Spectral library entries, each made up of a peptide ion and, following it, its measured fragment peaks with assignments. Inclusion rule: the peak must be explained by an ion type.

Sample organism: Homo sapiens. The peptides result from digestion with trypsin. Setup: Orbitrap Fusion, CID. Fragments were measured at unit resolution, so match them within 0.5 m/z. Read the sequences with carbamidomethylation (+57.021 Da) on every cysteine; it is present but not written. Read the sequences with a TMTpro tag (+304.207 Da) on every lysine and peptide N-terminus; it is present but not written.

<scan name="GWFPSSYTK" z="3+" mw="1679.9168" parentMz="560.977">
<masses>358.24 440.38 451.29 452.29 474.75 483.92 485.00 493.84 552.39 553.44 555.00 615.99 695.33 696.40 715.38 879.42 948.51 949.44 966.55</masses>
<heights>5 12 35 6 15 4 25 17 46 7 100 46 28 9 6 6 8 5 5</heights>
<assignment>"y3^2" "b5^2" "y1" "y1 M+1" "b6-H2O^2" "b6^2" "y6-H2O^2" "y6^2" "y2" "y2 M+1" "prec-H2O^3" "b8^2" "b3" "b3 M+1" "y3" "b5" "b6-H2O" "b6-H2O M+1" "b6"</assignment>
</scan>
How sure: near certain, 99%

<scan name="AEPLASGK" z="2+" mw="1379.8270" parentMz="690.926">
<masses>376.30 451.36 477.26 505.31 506.24 508.32 595.43 666.48 681.74 715.51 786.44 787.52 873.60 876.56 877.57 1005.69 1006.68</masses>
<heights>23 12 7 89 13 12 32 19 36 11 23 7 13 100 29 21 8</heights>
<assignment>"b1" "y1" "a2" "b2" "b2 M+1" "y2" "y3" "y4" "prec-H2O^2" "b4" "b5" "b5 M+1" "b6" "y6" "y6 M+1" "y7" "y7 M+1"</assignment>
</scan>
How sure: near certain, 99%

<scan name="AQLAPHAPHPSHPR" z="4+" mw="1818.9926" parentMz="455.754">
<masses>252.69 297.30 378.36 439.91 449.87 497.50 504.34 505.31 518.44 566.82 593.39 602.46 605.45 614.31 617.42 618.43 659.05 688.43</masses>
<heights>7 49 38 10 18 10 43 10 11 100 11 17 13 49 33 8 9 15</heights>
<assignment>"b2^2" "y5^2" "y10^3" "y12^3" "y8^2" "b7^2" "b2" "b2 M+1" "y9^2" "y10^2" "y5" "y11^2" "b9-H2O^2" "b9^2" "b3" "b3 M+1" "y12^2" "b4"</assignment>
</scan>
How sure: near certain, 99%

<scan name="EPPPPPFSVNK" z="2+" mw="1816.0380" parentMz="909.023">
<masses>406.25 434.30 451.27 546.92 565.33 595.49 643.98 692.53 900.20 1189.68 1190.69 1286.73 1383.89 1384.85</masses>
<heights>7 46 6 11 6 54 14 100 17 23 5 10 83 22</heights>
<assignment>"a1" "b1" "y1" "y7^2" "y2" "y8^2" "y9^2" "y10^2" "prec-H2O^2" "y8" "y8 M+1" "y9" "y10" "y10 M+1"</assignment>
</scan>
How sure: near certain, 99%